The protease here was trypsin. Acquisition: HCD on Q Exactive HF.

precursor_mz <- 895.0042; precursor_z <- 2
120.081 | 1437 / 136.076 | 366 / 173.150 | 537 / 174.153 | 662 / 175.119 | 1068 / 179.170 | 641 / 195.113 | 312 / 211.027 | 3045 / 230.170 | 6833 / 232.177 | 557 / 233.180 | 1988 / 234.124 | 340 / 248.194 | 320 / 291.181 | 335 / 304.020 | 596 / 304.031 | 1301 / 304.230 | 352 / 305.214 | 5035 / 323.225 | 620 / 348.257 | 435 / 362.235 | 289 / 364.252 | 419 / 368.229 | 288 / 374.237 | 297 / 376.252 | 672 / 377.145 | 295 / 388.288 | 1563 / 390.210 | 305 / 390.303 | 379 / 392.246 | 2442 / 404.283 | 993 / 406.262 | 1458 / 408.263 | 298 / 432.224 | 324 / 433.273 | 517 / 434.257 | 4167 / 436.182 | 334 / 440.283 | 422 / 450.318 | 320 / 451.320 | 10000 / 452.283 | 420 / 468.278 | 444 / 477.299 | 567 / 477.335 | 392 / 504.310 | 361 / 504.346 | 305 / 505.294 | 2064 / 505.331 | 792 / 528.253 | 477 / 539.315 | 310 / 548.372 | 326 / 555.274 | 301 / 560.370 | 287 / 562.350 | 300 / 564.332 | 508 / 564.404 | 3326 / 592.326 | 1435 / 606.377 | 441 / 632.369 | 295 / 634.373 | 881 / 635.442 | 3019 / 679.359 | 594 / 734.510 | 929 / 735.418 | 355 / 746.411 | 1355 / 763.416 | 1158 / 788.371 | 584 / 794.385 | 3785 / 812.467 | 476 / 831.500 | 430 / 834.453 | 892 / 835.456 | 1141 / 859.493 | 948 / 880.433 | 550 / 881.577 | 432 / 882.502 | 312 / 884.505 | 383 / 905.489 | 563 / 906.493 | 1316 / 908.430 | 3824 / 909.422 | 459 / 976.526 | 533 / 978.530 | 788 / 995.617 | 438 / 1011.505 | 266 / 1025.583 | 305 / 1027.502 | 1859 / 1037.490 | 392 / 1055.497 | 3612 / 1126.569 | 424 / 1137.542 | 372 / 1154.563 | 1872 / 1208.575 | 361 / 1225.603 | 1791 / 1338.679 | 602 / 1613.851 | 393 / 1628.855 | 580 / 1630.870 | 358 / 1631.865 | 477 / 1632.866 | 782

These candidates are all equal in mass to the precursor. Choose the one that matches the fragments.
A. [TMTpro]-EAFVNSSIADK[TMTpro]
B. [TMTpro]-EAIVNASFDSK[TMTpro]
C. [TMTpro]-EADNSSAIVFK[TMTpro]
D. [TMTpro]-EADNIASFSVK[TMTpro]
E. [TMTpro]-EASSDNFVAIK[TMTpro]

E, which is [TMTpro]-EASSDNFVAIK[TMTpro]. Matched ions (b and y): 4 for A, 5 for B, 6 for C, 4 for D and 16 for E.

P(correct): 99%
Matched peaks: y1 at 451.320, y2 at 564.404, y3 at 635.442, y4 at 734.510, y5 at 881.577, y6 at 995.617, b1 at 434.257, b2 at 505.294, b3 at 592.326, b4 at 679.359, b5 at 794.385, b6 at 908.430, b7 at 1055.497, b8 at 1154.563, b9 at 1225.603, b10 at 1338.679, b7-18 at 1037.490, b8-17 at 1137.542, b9-17 at 1208.575, a1 at 406.262, a2 at 477.299, a3 at 564.332, a6 at 880.433, a7 at 1027.502, a8 at 1126.569, internal DNF at 377.145, internal NFVA at 432.224, imm. F at 120.081, cleaved tag at 305.214